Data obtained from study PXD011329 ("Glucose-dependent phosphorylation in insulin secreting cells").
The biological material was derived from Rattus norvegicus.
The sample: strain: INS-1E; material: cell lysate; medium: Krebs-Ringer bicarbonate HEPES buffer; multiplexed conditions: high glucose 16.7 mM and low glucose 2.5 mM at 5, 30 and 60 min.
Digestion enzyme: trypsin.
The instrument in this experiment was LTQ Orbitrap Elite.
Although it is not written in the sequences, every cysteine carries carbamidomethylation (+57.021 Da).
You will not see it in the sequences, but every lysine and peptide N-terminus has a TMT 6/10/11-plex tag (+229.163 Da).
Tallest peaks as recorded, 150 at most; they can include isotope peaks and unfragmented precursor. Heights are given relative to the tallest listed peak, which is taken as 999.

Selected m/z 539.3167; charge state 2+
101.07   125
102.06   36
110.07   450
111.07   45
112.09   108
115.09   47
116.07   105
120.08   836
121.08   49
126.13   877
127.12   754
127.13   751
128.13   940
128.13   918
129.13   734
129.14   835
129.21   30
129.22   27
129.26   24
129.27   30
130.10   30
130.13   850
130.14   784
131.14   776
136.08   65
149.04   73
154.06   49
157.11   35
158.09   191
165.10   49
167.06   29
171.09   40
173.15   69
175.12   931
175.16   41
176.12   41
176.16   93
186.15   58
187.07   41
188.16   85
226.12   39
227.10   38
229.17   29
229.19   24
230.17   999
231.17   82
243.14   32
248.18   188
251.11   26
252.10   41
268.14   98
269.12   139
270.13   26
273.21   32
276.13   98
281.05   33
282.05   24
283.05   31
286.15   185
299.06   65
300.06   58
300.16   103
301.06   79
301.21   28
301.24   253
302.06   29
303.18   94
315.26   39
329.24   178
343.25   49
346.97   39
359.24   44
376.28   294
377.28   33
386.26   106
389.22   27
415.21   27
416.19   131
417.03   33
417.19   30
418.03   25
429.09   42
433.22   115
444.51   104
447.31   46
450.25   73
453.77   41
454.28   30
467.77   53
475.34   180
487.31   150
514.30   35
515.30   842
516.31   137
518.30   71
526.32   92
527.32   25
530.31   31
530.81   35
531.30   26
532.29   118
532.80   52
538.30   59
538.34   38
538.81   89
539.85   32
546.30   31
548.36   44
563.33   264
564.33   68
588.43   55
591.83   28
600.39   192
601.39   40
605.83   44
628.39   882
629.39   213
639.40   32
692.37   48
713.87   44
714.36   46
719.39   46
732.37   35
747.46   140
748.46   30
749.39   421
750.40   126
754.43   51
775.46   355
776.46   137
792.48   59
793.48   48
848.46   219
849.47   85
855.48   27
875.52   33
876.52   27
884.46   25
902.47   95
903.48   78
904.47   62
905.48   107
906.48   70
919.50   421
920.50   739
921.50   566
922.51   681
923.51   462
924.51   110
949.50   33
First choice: VGELFQR 99%
Modifications: only the fixed ones
Formula: C46[13C]4H81N12[15N]O13
Share of listed intensity explained: 66%
Bonds covered: 6 of 6
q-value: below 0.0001
Neutral mass: 1076.619 Da
Ions assigned: 101.07 [immonium Q], 102.06 [immonium E], 112.09 [immonium R-NH3], 120.08 [immonium F], 121.08 [immonium F+i], 126.13 [reporter], 127.12 [reporter], 127.13 [reporter], 128.13 [reporter], 128.13 [reporter], 129.13 [reporter], 129.14 [reporter], 130.13 [reporter], 130.14 [reporter], 131.14 [reporter], 157.11 [y1-H2O], 158.09 [y1-NH3], 175.12 [y1], 176.12 [y1+i], 187.07 [int(GE)], 230.17 [cleaved tag], 231.17 [cleaved tag+i], 276.13 [int(FQ)], 286.15 [y2-NH3], 300.16 [int(GEL)], 301.24 [a1], 303.18 [y2], 329.24 [b1], 386.26 [b2], 389.22 [int(LFQ)], 433.22 [y3-NH3], 450.25 [y3], 487.31 [a3], 515.30 [b3], 516.31 [b3+i], 530.31 [p-H2O(2+)], 530.81 [p-NH3(2+)], 531.30 [p-NH3(2+)+i], 546.30 [y4-NH3], 563.33 [y4], 564.33 [y4+i], 600.39 [a4], 601.39 [a4+i], 628.39 [b4], 629.39 [b4+i], 692.37 [y5], 732.37 [y6-NH3], 747.46 [a5], 748.46 [a5+i], 749.39 [y6], 750.40 [y6+i], 775.46 [b5], 776.46 [b5+i]